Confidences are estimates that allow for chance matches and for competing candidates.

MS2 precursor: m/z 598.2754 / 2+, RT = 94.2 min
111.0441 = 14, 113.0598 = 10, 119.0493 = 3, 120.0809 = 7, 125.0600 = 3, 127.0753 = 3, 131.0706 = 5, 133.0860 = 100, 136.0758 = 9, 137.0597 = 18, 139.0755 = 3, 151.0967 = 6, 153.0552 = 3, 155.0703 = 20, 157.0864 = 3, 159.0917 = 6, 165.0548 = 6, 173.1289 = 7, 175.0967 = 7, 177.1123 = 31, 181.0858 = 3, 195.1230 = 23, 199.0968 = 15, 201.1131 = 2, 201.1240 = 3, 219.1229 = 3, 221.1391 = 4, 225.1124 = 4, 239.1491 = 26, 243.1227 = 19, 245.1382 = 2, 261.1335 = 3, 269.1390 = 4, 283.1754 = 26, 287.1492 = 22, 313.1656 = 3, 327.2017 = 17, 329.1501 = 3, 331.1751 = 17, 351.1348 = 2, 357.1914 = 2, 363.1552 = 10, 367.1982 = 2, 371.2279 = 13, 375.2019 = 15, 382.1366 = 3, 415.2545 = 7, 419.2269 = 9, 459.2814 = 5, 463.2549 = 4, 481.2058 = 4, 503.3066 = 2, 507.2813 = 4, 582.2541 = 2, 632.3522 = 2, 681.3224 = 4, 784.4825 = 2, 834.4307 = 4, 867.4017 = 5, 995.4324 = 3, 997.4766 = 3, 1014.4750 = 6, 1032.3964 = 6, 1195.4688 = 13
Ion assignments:
120.0809,immonium F
136.0758,immonium Y
159.0917,immonium W
173.1289,a2
201.1240,b2
329.1501,y2
582.2541,b5
681.3224,b6
867.4017,b7
995.4324,y7
1014.4750,b8
ID: TVDEHVWFY (fairly confident)
Calculated mass: 1194.5346 Da
Precursor error: +1.4 ppm
Share of listed intensity explained: 9%
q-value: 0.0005
Order taken from the database: T1-V2, D3-H5

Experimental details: This one is from Homo sapiens. Conditions of this sample: material: primary tumor tissue (large intestine); clinical group: mucinous adenocarcinoma; extract: HLA class I peptides (W6/32 immunoprecipitation). Enzyme: none (no digestion step). Data were collected on Orbitrap Ascend.